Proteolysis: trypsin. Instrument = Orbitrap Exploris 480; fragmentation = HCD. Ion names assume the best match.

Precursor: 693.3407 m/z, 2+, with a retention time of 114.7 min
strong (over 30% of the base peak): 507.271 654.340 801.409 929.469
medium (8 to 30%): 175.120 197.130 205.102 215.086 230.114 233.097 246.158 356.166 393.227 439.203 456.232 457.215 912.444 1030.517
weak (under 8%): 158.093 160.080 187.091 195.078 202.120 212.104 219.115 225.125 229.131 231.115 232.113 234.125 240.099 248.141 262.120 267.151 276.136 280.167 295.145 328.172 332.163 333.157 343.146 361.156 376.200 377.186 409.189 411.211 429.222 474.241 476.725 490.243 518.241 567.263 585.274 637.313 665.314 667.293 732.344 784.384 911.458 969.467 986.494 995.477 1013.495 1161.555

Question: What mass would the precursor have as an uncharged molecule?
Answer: Taking the proton mass 1.00728 off the m/z and then multiplying by 2 gives 1384.667 Da.

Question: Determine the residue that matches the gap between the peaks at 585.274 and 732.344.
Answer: The peaks are 147.070 apart, matching phenylalanine (F) with residue mass 147.068.

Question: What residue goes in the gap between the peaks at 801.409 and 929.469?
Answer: Observed difference: 128.060. Matching residue: glutamine (Q). Residue mass: 128.059.

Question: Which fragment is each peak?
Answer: 175.120 -> y1 +R, 246.158 -> y2 +A, 393.227 -> y3 +F, 507.271 -> y4 +N, 654.340 -> y5 +F, 801.409 -> y6 +F, 929.469 -> y7 +Q, 1030.517 -> y8 +T, 1161.555 -> y9 +M, 225.125 -> b2 +(-17.03)-QI, 356.166 -> b3 +M, 457.215 -> b4 +T, 585.274 -> b5 +Q, 732.344 -> b6 +F, 158.093 -> y1-17, 229.131 -> y2-17, 376.200 -> y3-17, 490.243 -> y4-17, 637.313 -> y5-17, 784.384 -> y6-17, 912.444 -> y7-17, 1013.495 -> y8-17, 439.203 -> b4-18, 567.263 -> b5-18, 197.130 -> a2, 328.172 -> a3, 429.222 -> a4, 202.120 -> internal TQ-28, 205.102 -> internal MT-28, 212.104 -> internal TQ-18, 215.086 -> internal MT-18, 219.115 -> internal FA, 230.114 -> internal TQ, 233.097 -> internal MT, 234.125 -> internal FN-28, 248.141 -> internal QF-28, 262.120 -> internal FN, 267.151 -> internal FF-28, 276.136 -> internal QF, 295.145 -> internal FF, 333.157 -> internal NFA, 343.146 -> internal MTQ-18, 361.156 -> internal MTQ, 377.186 -> internal TQF, 409.189 -> internal FFN, 474.241 -> internal IMTQ, 231.115 -> internal TQ+i

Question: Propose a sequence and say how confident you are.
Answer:
- (-17.03)-QIMTQFFNFAR	99%

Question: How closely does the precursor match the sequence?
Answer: Error +5.1 ppm vs. calculated m/z 693.3372.